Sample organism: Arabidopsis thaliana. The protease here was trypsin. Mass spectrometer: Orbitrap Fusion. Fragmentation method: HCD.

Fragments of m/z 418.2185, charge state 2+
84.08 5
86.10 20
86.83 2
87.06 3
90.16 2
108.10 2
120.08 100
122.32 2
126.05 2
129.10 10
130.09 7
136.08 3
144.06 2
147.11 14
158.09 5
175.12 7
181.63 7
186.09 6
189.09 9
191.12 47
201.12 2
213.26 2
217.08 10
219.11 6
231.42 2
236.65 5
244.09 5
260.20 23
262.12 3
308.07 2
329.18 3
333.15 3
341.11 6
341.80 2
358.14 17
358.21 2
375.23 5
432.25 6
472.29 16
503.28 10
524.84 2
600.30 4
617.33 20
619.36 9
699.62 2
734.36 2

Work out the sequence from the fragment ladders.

Precursor (2+) at m/z 418.2185: neutral mass 834.422 Da.

y series read C-terminus first; origin at water plus a proton (19.018):
y1 147.11: +128.09 = K
y2 260.20: +113.09 = L/I
y3 375.23: +115.03 = D
y4 432.25: +57.02 = G
y5 503.28: +71.03 = A
y6 617.33: +114.05 = N
Last y ion to whole peptide (MH+): 218.10 = a gap that may be A + F (this step gives no order)

Stepping through the b ions from the N-terminus, beginning from a proton (1.007):
b2 219.11: +218.10 = a gap that may be A + F (this step gives no order)
b3 333.15: +114.04 = N

Result: {218.10}NAGDLK, incomplete where a mass is shown. Mass does not tell L from I, so L stands for either.

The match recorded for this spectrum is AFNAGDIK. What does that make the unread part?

AF weighs 218.106, for the gap of 218.10.
The peptide's calculated mass is 834.424 Da.

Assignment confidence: 99%
Interpreted peaks: 84.08 is Imm-K-17; 86.10 is Imm-L/I; 87.06 is Imm-N; 120.08 is Imm-F; 129.10 is y1-18; 130.09 is y1-17; 147.11 is y1; 158.09 is NA-28 internal; 186.09 is NA internal; 191.12 is a2; 219.11 is b2; 244.09 is AGD internal; 260.20 is y2; 262.12 is FN internal; 333.15 is b3; 358.14 is NAGD internal; 375.23 is y3; 432.25 is y4; 503.28 is y5; 600.30 is y6-17; 617.33 is y6